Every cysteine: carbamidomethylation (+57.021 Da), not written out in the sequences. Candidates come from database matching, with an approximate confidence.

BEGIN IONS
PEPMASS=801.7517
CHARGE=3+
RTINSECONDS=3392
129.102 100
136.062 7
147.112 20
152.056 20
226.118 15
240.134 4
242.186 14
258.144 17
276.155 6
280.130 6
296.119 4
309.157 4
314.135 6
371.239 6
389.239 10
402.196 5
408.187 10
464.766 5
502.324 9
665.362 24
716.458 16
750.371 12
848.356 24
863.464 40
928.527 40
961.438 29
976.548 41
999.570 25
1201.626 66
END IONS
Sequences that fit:
- (+42.01)-GT(+79.97)PQKDVIIKSDAPDTLLLEK: 0.99
PTMs: acetylation on the N-terminus and phosphorylation on T2
Calculated mass: 2402.2346 Da
Backbone bonds with an ion: 11 of 20
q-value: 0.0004
Protein: Geranylgeranyl transferase type-2 subunit beta (RABGGTB, P53611)
Protein positions: 2-22
Protein's organism: Homo sapiens
Observed mass: 2402.233 Da
Residues whose order the peaks leave open: G1-V7, S11-D12, P14-D15, T16-L17
Labelled peaks: 129.10 [y1-H2O+], 1201.63 [y11+], 976.55 [b9-H3PO4+], 863.46 [b8-H3PO4+], 928.53 [y8+], 961.44 [b8+], 999.57 [y9+], 665.36 [y12++], 848.36 [b7+], 147.11 [y1+], 258.14 [y2-H2O+], 716.46 [y6+], 226.12 [int(PQ)], 242.19 [int(IK)], 750.37 [b7-H3PO4+], 389.24 [y3+], 408.19 [b4-H3PO4+], 502.32 [y4+], 276.16 [y2+], 314.14 [int(PDT)], 280.13 [b3-H3PO4+], 402.20 [int(KSDA)], 464.77 [y8++]

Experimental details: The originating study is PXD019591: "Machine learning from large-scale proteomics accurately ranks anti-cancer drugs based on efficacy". The sample material stems from Homo sapiens. Conditions of this sample: material: cancer cell line. Proteins were subjected to digestion with trypsin. Spectrometer: Q Exactive Plus.